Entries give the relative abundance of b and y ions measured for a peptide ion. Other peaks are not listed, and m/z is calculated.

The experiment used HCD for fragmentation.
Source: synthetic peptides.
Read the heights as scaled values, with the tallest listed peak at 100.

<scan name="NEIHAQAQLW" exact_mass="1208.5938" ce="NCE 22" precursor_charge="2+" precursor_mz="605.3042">
<m_z>205.097 244.093 318.181 357.177 382.688 446.240 446.717 503.259 517.277 565.273 693.331 764.369 853.432 892.427 966.516 1005.511</m_z>
<y>77 5 39 1 2 4 33 28 3 4 10 13 1 77 3 100</y>
<ion>"y1" "b2" "y2" "b3" "b7^2" "y3" "b8^2" "b9^2" "y4" "b5" "b6" "b7" "y7" "b8" "y8" "b9"</ion>
</scan>

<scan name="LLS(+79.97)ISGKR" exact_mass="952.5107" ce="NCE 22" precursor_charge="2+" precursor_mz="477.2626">
<m_z>175.119 227.175 360.235 364.179 394.174 420.721 447.267 560.352 594.290 727.350 779.406 840.434</m_z>
<y>19 53 18 92 23 37 70 40 4 100 5 9</y>
<ion>"y1" "b2" "y3" "y6^2" "b3" "y7^2" "y4" "y5" "b5" "y6" "b7" "y7"</ion>
</scan>

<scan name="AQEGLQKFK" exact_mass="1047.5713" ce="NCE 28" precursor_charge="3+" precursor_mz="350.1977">
<m_z>147.113 200.103 275.671 294.181 329.146 332.213 360.724 386.167 422.276 425.245 489.274 550.335 663.419 720.440 849.483</m_z>
<y>82 41 6 100 4 14 53 6 75 22 8 71 16 51 8</y>
<ion>"y1" "b2" "y4^2" "y2" "b3" "y5^2" "y6^2" "b4" "y3" "y7^2" "y8^2" "y4" "y5" "y6" "y7"</ion>
</scan>

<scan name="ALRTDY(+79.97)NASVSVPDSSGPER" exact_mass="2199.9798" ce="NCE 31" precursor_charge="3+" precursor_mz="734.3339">
<m_z>175.119 341.230 401.214 422.693 457.692 458.236 472.228 493.211 536.727 545.268 557.304 586.261 629.777 632.300 747.327 800.334 844.380 914.377 943.448 985.414 1030.480 1072.446 1129.548 1171.514 1216.580 1258.546 1357.615</m_z>
<y>3 2 1 26 6 2 2 10 9 3 2 1 3 20 8 2 100 6 4 12 14 6 2 2 1 2 2</y>
<ion>"y1" "b3" "y3" "y8^2" "b7^2" "y4" "y9^2" "b8^2" "b9^2" "y5" "b5" "b10^2" "b11^2" "y6" "y7" "b6" "y8" "b7" "y9" "b8" "y10" "b9" "y11" "b10" "y12" "b11" "b12"</ion>
</scan>

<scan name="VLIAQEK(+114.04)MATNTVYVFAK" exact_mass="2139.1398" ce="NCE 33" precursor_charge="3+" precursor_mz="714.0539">
<m_z>147.113 183.113 213.160 218.150 326.244 365.218 397.281 464.287 600.326 627.350 726.419 808.411 827.466 907.959 941.509 1042.557 1113.594 1244.634 1486.772</m_z>
<y>20 3 100 26 18 52 6 23 5 47 21 4 18 4 16 19 29 24 3</y>
<ion>"y1" "y3^2" "b2" "y2" "b3" "y3" "b4" "y4" "b10^2" "y5" "y6" "y13^2" "y7" "y15^2" "y8" "y9" "y10" "y11" "y12"</ion>
</scan>